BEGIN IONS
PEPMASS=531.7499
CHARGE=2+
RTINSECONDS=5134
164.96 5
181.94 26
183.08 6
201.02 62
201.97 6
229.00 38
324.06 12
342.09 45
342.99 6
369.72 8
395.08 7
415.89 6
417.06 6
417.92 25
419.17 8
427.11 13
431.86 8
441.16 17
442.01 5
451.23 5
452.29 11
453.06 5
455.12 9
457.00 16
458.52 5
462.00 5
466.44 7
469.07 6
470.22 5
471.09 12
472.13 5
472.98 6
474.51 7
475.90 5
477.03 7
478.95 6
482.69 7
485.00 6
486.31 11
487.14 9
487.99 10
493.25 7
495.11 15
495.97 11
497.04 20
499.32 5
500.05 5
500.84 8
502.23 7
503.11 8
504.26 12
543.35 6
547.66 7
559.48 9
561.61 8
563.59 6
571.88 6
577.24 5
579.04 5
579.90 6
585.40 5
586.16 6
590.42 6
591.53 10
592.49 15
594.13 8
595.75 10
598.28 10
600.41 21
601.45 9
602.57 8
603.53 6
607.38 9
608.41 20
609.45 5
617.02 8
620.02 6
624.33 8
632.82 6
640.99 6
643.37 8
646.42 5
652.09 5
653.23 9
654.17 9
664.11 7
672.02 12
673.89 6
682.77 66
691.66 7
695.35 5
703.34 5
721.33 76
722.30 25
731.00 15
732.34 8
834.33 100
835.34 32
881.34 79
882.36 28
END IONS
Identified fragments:
y6	834.33
b7	881.34
y5 or b6	721.33
a2	201.02
y2 or b3	342.09
b2	229.00
y6+i	835.34
b7+i	882.36
y1	181.94
y6^2	417.92
b5	608.41
b4	471.09
b3-H2O or y2-H2O	324.06
y3	455.12
b5+i	609.45
Matches:
- DILEHIC(cam)Y: 99%
Modifications: carbamidomethylation on C7
Molecular formula: C47H71N11O15S
Precursor error: +0.1 ppm
Source protein: DNA-directed RNA polymerase II subunit RPB2 (rpb2, Q02061)
Residues: 282-289
Taxon: Schizosaccharomyces pombe
Order not fixed by the main ion series: D1-I2, L3-E4, I6-C7

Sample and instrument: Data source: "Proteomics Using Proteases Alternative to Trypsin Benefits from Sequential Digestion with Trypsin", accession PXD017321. Sample organism: Schizosaccharomyces pombe OY26. The sample: strain: oy26; material: whole cell lysate; extract: in-gel digest with AspN. Cleavage enzyme: Asp-N. Instrument and fragmentation method: LTQ Orbitrap Elite, CID. Fragments were measured at unit resolution, so match them within 0.5 m/z.